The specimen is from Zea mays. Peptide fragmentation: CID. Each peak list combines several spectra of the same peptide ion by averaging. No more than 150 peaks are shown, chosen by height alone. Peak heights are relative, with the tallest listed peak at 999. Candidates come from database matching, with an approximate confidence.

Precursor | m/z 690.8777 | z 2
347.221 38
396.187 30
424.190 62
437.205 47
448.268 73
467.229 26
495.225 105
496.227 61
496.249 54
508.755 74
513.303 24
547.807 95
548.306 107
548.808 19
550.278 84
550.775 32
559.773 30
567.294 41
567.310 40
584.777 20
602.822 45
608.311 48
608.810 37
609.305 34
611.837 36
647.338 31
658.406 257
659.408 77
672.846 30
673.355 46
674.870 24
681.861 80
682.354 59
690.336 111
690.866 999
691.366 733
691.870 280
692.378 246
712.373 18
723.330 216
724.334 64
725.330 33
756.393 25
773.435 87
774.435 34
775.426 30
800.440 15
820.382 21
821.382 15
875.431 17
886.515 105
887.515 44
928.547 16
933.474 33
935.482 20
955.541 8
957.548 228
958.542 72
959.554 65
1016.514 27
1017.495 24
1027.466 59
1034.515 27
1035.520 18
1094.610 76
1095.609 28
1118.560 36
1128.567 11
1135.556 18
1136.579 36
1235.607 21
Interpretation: GTQHALDPLTTVK 0.99
Mods: none | Chemical formula: C60H101N17O20 | Theoretical neutral mass: 1379.7409 Da | Bonds covered: 10 of 12
Ions assigned: 347.221 y3, 424.190 b4, 437.205 HALD internal, 448.268 y4, 467.229 b9++, 495.225 b5, 496.227 b5 M+1, 508.755 b10-H2O++, 547.807 y10++, 548.306 y10++ M+1, 548.808 y10++ M+2, 559.773 b11-NH3++, 602.822 y11-H2O++, 608.311 b6, 609.305 b12-NH3++, 611.837 y11++, 658.406 y6, 659.408 y6 M+1, 681.861 parent-H2O++, 682.354 parent-NH3++, 690.866 parent++, 691.366 parent++ M+1, 691.870 parent++ M+2, 692.378 parent++ M+3, 723.330 b7, 724.334 b7 M+1, 725.330 b7 M+2, 756.393 y7-NH3, 773.435 y7, 774.435 y7 M+1, 775.426 y7 M+2, 820.382 b8, 821.382 b8 M+1, 886.515 y8, 887.515 y8 M+1, 933.474 b9, 957.548 y9, 958.542 y9 M+1, 959.554 y9 M+2, 1016.514 b10-H2O, 1017.495 b10-NH3, 1034.515 b10, 1035.520 b10 M+1, 1094.610 y10, 1095.609 y10 M+1, 1135.556 b11